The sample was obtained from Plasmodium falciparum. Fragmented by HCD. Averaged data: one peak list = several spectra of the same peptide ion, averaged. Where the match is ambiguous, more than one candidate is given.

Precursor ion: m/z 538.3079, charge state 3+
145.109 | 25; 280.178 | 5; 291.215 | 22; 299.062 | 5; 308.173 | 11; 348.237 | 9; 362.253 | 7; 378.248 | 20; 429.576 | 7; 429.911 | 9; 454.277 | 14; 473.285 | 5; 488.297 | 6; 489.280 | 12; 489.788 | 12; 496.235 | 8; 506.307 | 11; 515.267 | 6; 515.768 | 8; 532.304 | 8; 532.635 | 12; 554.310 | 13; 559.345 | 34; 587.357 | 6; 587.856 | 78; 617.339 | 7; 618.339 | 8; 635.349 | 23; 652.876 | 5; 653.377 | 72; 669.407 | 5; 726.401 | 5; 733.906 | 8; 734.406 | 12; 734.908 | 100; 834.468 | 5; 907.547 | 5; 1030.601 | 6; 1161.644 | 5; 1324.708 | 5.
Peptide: (itraq4)-YMGPLK(itraq4)EQSK(itraq4) (99%)
Modified residues: an iTRAQ 4-plex tag on the N-terminus, an iTRAQ 4-plex tag on K6 and an iTRAQ 4-plex tag on K10
Elemental formula: C64[13C]9H121N16[15N]3O19S
Cleavages seen: 8 of 9
Protein's organism: Plasmodium falciparum
Order not shown by the fragments: P4-L5
Peak identities: cleaved tag 145.109, a1 280.178, y1 291.215, b1 308.173, y2 378.248, y5(2+) 454.277, y3-H2O 488.297, y3-NH3 489.280, b6(2+) 489.788, b3 496.235, y3 506.307, precursor-H2O(3+) 532.304, precursor-NH3(3+) 532.635, b7(2+) 554.310, y7(2+) 559.345, y8(2+) 587.856, y4-H2O 617.339, b8(2+) 618.339, y4 635.349, y9(2+) 653.377, y5 907.547